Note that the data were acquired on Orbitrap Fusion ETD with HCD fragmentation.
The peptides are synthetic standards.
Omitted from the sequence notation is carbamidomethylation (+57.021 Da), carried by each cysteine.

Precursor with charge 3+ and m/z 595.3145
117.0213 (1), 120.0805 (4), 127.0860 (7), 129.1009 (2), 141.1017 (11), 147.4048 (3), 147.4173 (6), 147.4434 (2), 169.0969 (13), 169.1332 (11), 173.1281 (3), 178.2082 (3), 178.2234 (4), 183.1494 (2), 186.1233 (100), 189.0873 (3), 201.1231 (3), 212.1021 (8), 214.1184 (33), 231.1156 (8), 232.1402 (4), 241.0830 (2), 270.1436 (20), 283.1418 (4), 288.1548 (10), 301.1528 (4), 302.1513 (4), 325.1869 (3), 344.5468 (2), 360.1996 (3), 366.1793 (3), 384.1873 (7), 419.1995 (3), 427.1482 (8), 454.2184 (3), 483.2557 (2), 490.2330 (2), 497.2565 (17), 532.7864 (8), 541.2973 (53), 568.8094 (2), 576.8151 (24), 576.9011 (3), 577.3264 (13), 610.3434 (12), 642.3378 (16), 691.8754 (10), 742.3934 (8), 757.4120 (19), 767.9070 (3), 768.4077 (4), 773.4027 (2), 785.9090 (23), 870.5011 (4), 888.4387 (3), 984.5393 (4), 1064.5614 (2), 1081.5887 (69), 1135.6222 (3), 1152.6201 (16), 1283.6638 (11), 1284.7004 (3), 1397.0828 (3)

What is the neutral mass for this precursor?
Applying (m/z − 1.00728) × 3 yields 1782.922 Da.

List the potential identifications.
NVSTVMAPNLFLHQGR
Reliability: 0.99
Competing matches: none in contention

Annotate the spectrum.
120.0805 → imm. F
141.1017 → int. AP-CO
169.0969 → int. AP
173.1281 → int. TV-CO
186.1233 → a2
189.0873 → int. ST
201.1231 → int. TV
212.1021 → int. PN
214.1184 → b2
231.1156 → int. VM
232.1402 → y2
270.1436 → int. VST-H2O
283.1418 → b3-H2O
288.1548 → int. VST
301.1528 → b3
302.1513 → int. VMA
325.1869 → int. PNL
360.1996 → y3
384.1873 → b4-H2O
419.1995 → int. STVM
483.2557 → b5-H2O
497.2565 → y4
532.7864 → y9-NH3²⁺
541.2973 → y9²⁺
576.8151 → y10²⁺
577.3264 → y10²⁺ iso1
610.3434 → y5
642.3378 → y11²⁺
691.8754 → y12²⁺
742.3934 → y13²⁺
757.4120 → y6
767.9070 → b14-H2O²⁺
768.4077 → b14-H2O²⁺ iso1
785.9090 → y14²⁺
870.5011 → y7
984.5393 → y8
1064.5614 → y9-NH3
1081.5887 → y9
1152.6201 → y10
1283.6638 → y11

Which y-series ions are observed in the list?
y2, y3, y4, y5, y6, y7, y8, y9, y10, y11, y12, y13 and y14.

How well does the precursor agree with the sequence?
The deviation from the calculated m/z of 595.3139 is +1.0 ppm.

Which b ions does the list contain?
b2 and b3.

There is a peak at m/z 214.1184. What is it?
You are looking at b2 at m/z 214.1184, which corresponds to the first 2 residues (NV), charge 1+.